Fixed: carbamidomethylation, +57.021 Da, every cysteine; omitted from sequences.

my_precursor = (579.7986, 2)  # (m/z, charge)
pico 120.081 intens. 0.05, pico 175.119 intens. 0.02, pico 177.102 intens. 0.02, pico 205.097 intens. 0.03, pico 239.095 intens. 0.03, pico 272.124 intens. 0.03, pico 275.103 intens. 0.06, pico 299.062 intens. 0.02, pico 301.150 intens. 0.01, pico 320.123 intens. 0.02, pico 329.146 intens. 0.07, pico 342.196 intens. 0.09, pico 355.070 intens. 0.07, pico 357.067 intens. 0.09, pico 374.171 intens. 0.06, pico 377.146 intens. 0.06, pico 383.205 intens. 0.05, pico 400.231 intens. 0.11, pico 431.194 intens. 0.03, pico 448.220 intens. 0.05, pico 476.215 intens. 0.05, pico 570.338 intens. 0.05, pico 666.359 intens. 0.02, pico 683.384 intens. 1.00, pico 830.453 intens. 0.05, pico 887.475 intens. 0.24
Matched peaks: F immonium (120.081); y1 (175.119); internal GF-CO (177.102); internal GF (205.097); b3 (272.124); a4 (301.150); b4 (329.146); y7++ (342.196); y4-NH3 (383.205); y4 (400.231); a5 (448.220); b5 (476.215); y6 (570.338); y7-NH3 (666.359); y7 (683.384); y8 (830.453); y9 (887.475)
Plausible peptides:
- GDVGFP[+15.9949]GLPGAR	90%
Modified residues: oxidation on P6 | Molecular formula: C51H79N15O16 | Calculated mass: 1157.5829 Da | Share of listed intensity explained: 82% | Bond coverage: 6 of 11 | Measured neutral mass: 1157.583 Da | Stretches of unproven order: G1-V3, G7-L8, P9-A11

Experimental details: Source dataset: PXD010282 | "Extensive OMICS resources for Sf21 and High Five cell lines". Species in the dataset: Spodoptera frugiperda and Trichoplusia ni. The peptides result from digestion with trypsin. Charge deconvolution was applied to those fragments whose charge was readable.